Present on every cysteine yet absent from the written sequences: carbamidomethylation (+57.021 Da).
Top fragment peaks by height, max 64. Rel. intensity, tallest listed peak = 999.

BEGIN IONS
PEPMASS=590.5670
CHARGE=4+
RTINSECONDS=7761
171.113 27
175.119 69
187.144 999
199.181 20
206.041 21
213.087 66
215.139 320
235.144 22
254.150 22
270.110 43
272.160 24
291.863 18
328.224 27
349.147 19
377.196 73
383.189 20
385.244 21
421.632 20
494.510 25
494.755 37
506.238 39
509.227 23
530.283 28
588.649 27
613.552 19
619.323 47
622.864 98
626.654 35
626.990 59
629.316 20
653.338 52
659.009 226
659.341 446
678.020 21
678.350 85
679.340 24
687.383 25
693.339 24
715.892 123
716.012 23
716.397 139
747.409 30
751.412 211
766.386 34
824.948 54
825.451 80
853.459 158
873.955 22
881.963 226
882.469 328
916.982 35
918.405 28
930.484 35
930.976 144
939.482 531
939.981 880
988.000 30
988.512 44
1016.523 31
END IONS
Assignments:
- y1 +R, 175.119
- y3 +MA, 377.196
- y4 +E, 506.238
- y5 +L, 619.323
- y6 +K, 747.409
- y10²⁺, 622.864
- y11²⁺ +E, 687.383
- y12²⁺ +G, 715.892
- y13²⁺ +A, 751.412
- y14²⁺ +F, 824.948
- y15²⁺ +G, 853.459
- y16²⁺ +G, 881.963
- y17²⁺ +N(+0.98), 939.482
- y17³⁺, 626.654
- y18²⁺ +P, 988.000
- y18³⁺, 659.009
- y19²⁺ +G, 1016.523
- y19³⁺, 678.020
- b2 +TI, 215.139
- b3 +L, 328.224
- b4 +G, 385.244
- y17-H2O²⁺, 930.484
- y17-NH3²⁺, 930.976
- a2, 187.144
- int. LG, 171.113
- int. PN(+0.98), 213.087
- int. GPN(+0.98), 270.110
- y17³⁺ M+1, 626.990
- y18³⁺ M+1, 659.341
- y12²⁺ M+1, 716.397
- y14²⁺ M+1, 825.451
- y16²⁺ M+1, 882.469
- y17²⁺ M+1, 939.981
Best candidate: TILGPN(+0.98)GGFAGEERLVKLEMAR, 0.98
Modified residues: deamidation on N6
Chemical formula: C103H171N29O32S
Error: +1.0 ppm
Backbone bonds with an ion: 16 of 21
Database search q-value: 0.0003
Measured neutral mass: 2358.239 Da

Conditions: The study's record names Leishmania tarentolae and Trypanosoma cruzi cruzi. Cryo-EM study of mitoribosomes purified from the kinetoplastid parasites Leishmania tarentolae and Trypanosoma cruzi. Proteomics of the purified mitoribosome samples identifies their protein composition. The two species are analysed separately, without a treatment comparison. Cleavage enzyme: trypsin. Instrument used: Q Exactive.